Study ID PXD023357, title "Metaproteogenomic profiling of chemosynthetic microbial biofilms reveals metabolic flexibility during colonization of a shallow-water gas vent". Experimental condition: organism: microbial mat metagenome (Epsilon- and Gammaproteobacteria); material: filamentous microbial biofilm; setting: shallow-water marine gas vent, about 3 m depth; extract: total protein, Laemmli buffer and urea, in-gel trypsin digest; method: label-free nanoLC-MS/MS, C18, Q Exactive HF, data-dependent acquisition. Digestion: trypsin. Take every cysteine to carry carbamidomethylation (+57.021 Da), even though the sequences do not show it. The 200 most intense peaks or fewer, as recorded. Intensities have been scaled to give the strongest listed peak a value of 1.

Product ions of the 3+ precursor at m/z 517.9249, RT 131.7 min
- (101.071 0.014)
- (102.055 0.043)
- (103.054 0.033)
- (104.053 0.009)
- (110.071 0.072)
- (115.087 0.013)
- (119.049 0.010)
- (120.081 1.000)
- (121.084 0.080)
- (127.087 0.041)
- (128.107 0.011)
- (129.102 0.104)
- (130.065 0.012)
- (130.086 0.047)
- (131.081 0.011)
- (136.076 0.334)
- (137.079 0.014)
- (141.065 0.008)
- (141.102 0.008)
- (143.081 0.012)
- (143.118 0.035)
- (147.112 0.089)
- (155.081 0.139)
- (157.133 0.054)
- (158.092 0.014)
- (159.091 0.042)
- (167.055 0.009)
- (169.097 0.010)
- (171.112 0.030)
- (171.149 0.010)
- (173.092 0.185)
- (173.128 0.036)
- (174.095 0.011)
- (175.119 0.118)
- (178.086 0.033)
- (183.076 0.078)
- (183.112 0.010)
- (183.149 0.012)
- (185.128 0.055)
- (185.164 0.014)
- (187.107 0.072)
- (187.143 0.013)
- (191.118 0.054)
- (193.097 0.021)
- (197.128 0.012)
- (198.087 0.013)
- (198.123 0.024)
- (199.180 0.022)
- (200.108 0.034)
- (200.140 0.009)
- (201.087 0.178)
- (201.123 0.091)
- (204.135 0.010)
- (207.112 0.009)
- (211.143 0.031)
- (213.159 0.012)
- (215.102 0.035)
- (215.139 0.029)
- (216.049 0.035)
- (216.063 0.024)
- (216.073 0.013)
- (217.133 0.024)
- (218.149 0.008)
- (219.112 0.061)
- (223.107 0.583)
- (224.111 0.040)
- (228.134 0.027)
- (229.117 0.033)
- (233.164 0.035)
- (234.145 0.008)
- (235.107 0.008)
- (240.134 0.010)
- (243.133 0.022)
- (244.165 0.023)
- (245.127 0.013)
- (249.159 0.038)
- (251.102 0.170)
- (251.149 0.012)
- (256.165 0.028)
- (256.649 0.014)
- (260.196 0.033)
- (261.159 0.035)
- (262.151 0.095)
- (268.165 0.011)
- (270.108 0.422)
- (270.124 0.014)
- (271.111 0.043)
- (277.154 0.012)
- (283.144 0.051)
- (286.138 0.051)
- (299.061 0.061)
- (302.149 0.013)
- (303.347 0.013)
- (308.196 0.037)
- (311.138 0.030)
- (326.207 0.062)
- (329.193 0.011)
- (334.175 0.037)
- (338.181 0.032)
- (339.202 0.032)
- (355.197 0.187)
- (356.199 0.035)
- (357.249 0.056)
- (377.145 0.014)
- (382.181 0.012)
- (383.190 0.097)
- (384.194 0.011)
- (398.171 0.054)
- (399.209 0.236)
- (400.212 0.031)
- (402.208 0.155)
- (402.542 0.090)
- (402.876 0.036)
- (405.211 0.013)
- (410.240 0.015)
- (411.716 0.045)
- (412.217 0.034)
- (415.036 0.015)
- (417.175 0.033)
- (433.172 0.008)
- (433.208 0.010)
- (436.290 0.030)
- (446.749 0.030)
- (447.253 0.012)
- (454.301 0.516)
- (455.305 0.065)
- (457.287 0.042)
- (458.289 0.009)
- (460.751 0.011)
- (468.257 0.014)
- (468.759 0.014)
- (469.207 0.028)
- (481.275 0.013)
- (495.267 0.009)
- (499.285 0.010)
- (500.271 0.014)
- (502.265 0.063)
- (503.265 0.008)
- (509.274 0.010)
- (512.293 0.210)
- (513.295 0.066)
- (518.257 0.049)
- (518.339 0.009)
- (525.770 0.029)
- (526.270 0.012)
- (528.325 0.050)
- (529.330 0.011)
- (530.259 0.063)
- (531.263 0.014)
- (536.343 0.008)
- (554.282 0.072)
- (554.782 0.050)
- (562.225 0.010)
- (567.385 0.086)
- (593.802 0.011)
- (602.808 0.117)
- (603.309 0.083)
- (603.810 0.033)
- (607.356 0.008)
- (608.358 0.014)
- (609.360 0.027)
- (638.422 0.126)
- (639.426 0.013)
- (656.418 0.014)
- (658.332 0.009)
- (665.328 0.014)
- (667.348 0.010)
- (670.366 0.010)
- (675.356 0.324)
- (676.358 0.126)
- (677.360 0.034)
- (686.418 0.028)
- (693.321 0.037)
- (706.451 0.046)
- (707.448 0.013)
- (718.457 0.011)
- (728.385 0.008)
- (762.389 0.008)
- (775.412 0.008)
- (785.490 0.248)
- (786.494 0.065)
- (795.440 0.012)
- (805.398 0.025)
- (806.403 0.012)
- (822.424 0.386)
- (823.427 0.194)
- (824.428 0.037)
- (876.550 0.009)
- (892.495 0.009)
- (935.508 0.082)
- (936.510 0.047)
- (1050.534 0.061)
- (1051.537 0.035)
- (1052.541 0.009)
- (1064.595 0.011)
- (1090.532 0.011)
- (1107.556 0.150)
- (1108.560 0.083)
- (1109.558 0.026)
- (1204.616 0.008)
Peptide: EAFPGDIFYLHSR 0.99
Molecular formula: C73H102N18O20 | Calculated monoisotopic mass: 1550.7518 Da | Precursor error: +0.7 ppm | Explained intensity: 60% | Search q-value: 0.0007 | Observed mass: 1550.753 Da
What each peak is: 102.055 is a1, 110.071 is imm H, 120.081 is imm F, 121.084 is imm F M+1, 127.087 is PG-CO internal, 136.076 is imm Y, 137.079 is imm Y M+1, 155.081 is PG internal, 158.092 is y1-NH3, 173.092 is a2, 174.095 is a2 M+1, 175.119 is y1, 183.076 is b2-H2O, 191.118 is AF-CO internal, 200.108 is y3++, 201.087 is b2, 201.123 is DI-CO internal, 219.112 is AF internal, 229.117 is DI internal, 233.164 is IF-CO internal, 245.127 is y2-NH3, 249.159 is YL-CO internal, 251.149 is LH internal, 256.649 is y4++, 261.159 is IF internal, 262.151 is y2, 270.108 is PGD internal, 271.111 is PGD internal M+1, 277.154 is YL internal, 283.144 is FY-CO internal, 286.138 is GDI internal, 302.149 is FPG internal, 311.138 is FY internal, 338.181 is y5++, 382.181 is y3-NH3, 383.190 is PGDI internal, 384.194 is PGDI internal M+1, 399.209 is y3, 400.212 is y3 M+1, 402.208 is y10+++, 402.542 is y10+++ M+1, 402.876 is y10+++ M+2, 411.716 is y6++, 412.217 is y6++ M+1, 417.175 is FPGD internal, 433.208 is GDIF internal, 468.257 is y7++, 468.759 is y7++ M+1, 495.267 is y4-NH3, 512.293 is y4, 513.295 is y4 M+1, 525.770 is y8++, 526.270 is y8++ M+1, 530.259 is PGDIF internal, 531.263 is PGDIF internal M+1, 554.282 is y9++, 554.782 is y9++ M+1, 593.802 is y10-H2O++, 602.808 is y10++, 603.309 is y10++ M+1, 603.810 is y10++ M+2, 658.332 is y5-NH3, 675.356 is y5, 676.358 is y5 M+1, 677.360 is y5 M+2, 693.321 is PGDIFY internal, 805.398 is y6-NH3, 806.403 is y6-NH3 M+1, 822.424 is y6, 823.427 is y6 M+1, 824.428 is y6 M+2, 935.508 is y7, 936.510 is y7 M+1, 1050.534 is y8, 1051.537 is y8 M+1, 1052.541 is y8 M+2, 1090.532 is y9-NH3, 1107.556 is y9, 1108.560 is y9 M+1, 1109.558 is y9 M+2, 1204.616 is y10